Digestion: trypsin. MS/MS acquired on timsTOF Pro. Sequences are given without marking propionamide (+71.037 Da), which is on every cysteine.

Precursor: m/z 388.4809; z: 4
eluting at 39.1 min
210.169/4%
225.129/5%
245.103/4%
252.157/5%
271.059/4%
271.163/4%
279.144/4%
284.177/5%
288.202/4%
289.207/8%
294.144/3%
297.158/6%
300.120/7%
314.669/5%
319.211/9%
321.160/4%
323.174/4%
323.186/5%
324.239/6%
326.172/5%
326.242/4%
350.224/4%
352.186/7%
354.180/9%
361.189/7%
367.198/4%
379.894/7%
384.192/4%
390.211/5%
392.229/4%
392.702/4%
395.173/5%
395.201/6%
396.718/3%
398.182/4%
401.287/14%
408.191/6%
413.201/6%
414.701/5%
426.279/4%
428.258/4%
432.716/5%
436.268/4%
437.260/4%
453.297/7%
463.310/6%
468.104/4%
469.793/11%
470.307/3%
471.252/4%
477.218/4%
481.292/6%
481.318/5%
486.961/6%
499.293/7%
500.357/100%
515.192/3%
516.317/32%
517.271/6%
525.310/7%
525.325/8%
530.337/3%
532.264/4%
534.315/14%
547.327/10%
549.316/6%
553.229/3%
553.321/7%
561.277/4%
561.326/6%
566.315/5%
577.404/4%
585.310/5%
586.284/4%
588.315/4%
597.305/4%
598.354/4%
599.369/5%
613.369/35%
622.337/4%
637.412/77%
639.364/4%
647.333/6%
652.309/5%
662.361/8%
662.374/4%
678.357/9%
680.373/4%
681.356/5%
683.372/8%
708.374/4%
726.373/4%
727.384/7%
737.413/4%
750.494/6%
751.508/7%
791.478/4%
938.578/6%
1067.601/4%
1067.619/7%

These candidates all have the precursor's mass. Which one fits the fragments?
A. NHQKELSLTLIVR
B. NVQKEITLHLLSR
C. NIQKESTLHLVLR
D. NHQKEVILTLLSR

C: NIQKESTLHLVLR.

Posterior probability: 98%
Assignments: 288.202 (y2) | 319.211 (y5^2) | 326.242 (internal LVL) | 392.702 (b7-NH3^2) | 426.279 (y7^2) | 469.793 (y8^2) | 500.357 (y4) | 517.271 (b9-H2O^2) | 525.310 (y9-H2O^2) | 534.315 (y9^2) | 598.354 (y10^2) | 637.412 (y5) | 680.373 (b12-NH3^2) | 750.494 (y6) | 938.578 (y8) | 1067.619 (y9)